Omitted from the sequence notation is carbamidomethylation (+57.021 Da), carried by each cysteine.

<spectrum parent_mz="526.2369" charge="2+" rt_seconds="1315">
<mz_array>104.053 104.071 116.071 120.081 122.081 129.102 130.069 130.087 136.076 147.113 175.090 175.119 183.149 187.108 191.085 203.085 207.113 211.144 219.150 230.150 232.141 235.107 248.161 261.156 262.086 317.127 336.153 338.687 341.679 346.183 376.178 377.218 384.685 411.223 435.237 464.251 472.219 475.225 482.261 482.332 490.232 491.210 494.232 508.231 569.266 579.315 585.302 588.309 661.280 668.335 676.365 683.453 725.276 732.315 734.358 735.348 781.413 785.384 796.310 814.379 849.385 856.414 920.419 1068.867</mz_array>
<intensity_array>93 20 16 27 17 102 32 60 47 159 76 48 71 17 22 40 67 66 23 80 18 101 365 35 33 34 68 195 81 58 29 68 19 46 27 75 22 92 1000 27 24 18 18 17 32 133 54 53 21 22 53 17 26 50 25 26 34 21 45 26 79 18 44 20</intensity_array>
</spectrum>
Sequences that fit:
1. MANM[Oxidation]LEGGGR (99%)
PTMs: oxidation on M4
Error: +0.6 ppm
Intensity explained: 16%
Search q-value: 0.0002
Stretches of unproven order: none
Interpreted peaks:
104.053  imm. M
475.225  y5
849.385  y8
175.090  a2
346.183  y4
588.309  y6
175.119  y1
920.419  y9
203.085  b2
317.127  b3
735.348  y7
785.384  y8-CH4SO
232.141  y2

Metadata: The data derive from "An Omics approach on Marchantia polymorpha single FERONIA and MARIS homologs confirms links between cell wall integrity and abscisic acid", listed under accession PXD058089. Sample species: Marchantia polymorpha. Sample conditions: run type: fraction series; material: thallus with rhizoids; pooled conditions: Tak-1, Tak-2, Mpfer-1, Mpmri-1; extract: strong cation exchange fractionation; fraction: SCX fraction 6. The peptides result from digestion with trypsin. Fragment spectra were generated by HCD and measured on Q Exactive Plus.